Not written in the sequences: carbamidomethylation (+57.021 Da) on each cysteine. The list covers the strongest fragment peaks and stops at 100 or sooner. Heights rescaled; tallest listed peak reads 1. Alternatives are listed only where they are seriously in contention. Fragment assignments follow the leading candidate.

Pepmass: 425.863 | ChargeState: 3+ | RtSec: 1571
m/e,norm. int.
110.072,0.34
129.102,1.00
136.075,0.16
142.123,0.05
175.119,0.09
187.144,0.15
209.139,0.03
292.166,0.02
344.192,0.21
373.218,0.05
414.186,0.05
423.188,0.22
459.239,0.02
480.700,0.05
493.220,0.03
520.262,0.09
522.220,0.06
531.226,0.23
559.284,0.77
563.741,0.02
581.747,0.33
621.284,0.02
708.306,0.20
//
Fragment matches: imm(H) = 110.072, y1 = 175.119, a2 = 187.144, y7-H2O++ = 414.186, y7++ = 423.188, y8++ = 480.700, y4 = 493.220, y9-H2O++ = 522.220, y9++ = 531.226, y10++ = 581.747, y5 = 621.284, y6 = 708.306
First choice: LTTDHSQCTGR
Confidence in the match: confident
Modifications: only the fixed ones
Molecular formula: C49H82N18O20S
Calculated mass: 1274.5673 Da
Matched intensity: 42%
Bond coverage: 8 of 10
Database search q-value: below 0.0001

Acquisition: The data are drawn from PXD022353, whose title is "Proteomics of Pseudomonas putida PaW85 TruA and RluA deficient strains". Sample organism: Pseudomonas putida KT2440. Proteins were proteolysed with trypsin. The spectra were recorded on LTQ Orbitrap XL.